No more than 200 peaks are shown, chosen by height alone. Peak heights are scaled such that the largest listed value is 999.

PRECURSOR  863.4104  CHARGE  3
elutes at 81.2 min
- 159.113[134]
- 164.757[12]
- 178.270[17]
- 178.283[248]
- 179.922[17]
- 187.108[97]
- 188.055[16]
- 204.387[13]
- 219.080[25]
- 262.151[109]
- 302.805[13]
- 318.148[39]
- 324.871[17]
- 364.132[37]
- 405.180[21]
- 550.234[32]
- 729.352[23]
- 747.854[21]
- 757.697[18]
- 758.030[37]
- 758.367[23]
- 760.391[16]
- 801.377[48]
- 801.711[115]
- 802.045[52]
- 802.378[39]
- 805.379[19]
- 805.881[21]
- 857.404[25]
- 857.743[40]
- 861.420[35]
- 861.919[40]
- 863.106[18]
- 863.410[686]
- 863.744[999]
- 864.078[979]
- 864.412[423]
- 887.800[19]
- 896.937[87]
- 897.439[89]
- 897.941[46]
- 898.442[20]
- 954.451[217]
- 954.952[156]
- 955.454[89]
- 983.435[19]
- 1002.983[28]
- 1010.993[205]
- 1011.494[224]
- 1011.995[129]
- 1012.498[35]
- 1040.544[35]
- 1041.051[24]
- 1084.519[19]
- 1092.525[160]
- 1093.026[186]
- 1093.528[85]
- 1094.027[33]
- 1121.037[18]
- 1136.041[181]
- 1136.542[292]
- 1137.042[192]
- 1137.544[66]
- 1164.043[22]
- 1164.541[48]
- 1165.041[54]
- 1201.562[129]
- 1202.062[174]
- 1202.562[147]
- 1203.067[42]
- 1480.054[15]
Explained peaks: 262.151 (y2), 747.854 (y12 2+), 861.420 (y14 2+), 896.937 (y15 2+), 954.451 (y16 2+), 1010.993 (y17 2+), 1092.525 (y18 2+), 1136.041 (y19 2+), 757.697 (y19 3+), 1201.562 (y20 2+), 801.377 (y20 3+), 187.108 (b2), 318.148 (b3), 405.180 (b4), 1164.043 (b20 2+), 550.234 (b5-H2O), 760.391 (b14-H2O 2+), 159.113 (a2), 857.404 (precursor-H2O 3+), 863.410 (precursor 3+), 219.080 (int(MS)), 758.030 (y19 3+ isotope), 758.367 (y19 3+ 2nd isotope), 801.711 (y20 3+ isotope), 802.045 (y20 3+ 2nd isotope), 802.378 (y20 3+ 3rd isotope), 857.743 (precursor-H2O 3+ isotope), 861.919 (y14 2+ isotope), 863.744 (precursor 3+ isotope), 864.078 (precursor 3+ 2nd isotope), 864.412 (precursor 3+ 3rd isotope), 897.439 (y15 2+ isotope), 897.941 (y15 2+ 2nd isotope), 898.442 (y15 2+ 3rd isotope), 954.952 (y16 2+ isotope), 955.454 (y16 2+ 2nd isotope), 1011.494 (y17 2+ isotope), 1011.995 (y17 2+ 2nd isotope), 1012.498 (y17 2+ 3rd isotope), 1093.026 (y18 2+ isotope), 1093.528 (y18 2+ 2nd isotope), 1094.027 (y18 2+ 3rd isotope), 1136.542 (y19 2+ isotope), 1137.042 (y19 2+ 2nd isotope), 1137.544 (y19 2+ 3rd isotope), 1164.541 (b20 2+ isotope), 1165.041 (b20 2+ 2nd isotope), 1202.062 (y20 2+ isotope), 1202.562 (y20 2+ 2nd isotope), 1203.067 (y20 2+ 3rd isotope)
Ranked matches:
1. SVMSYIDAINLAMKEEMERDSR | 0.90
Modified residues: none
Monoisotopic mass: 2587.2080 Da
Share of listed intensity explained: 92%
Backbone bonds with an ion: 9 of 21
From protein: 2-oxoisovalerate dehydrogenase subunit beta (bfmBAB, P37941)
Protein positions: 2-23
Organism: Bacillus subtilis
Measured neutral mass: 2587.209 Da

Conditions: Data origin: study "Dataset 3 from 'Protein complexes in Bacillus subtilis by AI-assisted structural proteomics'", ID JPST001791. Species sampled: Bacillus subtilis subsp. subtilis str. 168. Sample conditions: strain: 168; material: cells, soluble proteome; treatment: in-cell crosslinking with DSSO; extract: crosslinked peptides enriched by cation exchange and size exclusion chromatography. Proteolysis was carried out with trypsin. Instrument | Orbitrap Fusion Lumos.